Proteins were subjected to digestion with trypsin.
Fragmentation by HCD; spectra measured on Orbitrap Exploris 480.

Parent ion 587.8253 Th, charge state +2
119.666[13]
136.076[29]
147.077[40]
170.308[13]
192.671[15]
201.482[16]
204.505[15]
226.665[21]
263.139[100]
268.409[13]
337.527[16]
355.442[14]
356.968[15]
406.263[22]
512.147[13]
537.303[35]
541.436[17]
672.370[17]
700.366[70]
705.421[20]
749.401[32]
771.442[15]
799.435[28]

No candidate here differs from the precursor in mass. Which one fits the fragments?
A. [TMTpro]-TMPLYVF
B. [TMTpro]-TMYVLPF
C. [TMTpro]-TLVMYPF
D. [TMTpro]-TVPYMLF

Answer: B

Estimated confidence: 0.95
Ion assignments:
  263.139 y2
  700.366 b3
  537.303 b2
  136.076 Y immonium
  799.435 b4
  406.263 b1
  672.370 a3
  771.442 a4